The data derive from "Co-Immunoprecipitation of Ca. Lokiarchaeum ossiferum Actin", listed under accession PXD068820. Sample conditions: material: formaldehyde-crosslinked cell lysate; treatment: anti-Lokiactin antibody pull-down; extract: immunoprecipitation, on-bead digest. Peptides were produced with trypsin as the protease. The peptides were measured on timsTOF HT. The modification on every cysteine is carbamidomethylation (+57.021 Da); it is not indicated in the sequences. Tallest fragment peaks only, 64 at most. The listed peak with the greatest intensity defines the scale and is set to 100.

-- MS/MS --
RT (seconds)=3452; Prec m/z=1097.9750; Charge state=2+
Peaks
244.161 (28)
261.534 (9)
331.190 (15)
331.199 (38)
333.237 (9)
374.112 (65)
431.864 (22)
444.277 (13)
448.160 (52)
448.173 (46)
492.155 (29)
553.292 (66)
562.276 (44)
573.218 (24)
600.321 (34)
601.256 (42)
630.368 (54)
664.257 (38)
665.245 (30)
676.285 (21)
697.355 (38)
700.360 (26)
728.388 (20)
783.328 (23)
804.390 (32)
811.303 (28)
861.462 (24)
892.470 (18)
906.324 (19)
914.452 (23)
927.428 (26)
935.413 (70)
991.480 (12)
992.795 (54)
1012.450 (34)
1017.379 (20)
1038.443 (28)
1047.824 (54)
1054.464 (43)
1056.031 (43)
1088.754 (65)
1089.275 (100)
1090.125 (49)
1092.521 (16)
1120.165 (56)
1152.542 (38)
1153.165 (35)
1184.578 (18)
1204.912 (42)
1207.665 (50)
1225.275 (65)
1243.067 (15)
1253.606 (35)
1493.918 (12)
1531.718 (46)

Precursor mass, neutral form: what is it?
Neutral mass: 2193.935 Da; formula: (m/z − 1.00728) × 2.

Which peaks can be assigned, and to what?
244.161 y2 +PK, 331.199 y3 +S, 444.277 y4 +L, 630.368 y5 +W, 1152.542 y9, 1253.606 y10 +T, 1531.718 y12 +FM, 1054.464 y18++, 448.173 b5, 811.303 b8 +TDF

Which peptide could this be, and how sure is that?
SSTDGTDFMTYEETWLSPK
Chance of being right: 99%

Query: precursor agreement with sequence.
Expected m/z 1097.9779; deviation -2.6 ppm.

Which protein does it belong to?
VCBS repeat-containing protein (NEF87_004126, A0ABY6HWT4), residues 1751 to 1769.

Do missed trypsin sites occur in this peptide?
No site was missed.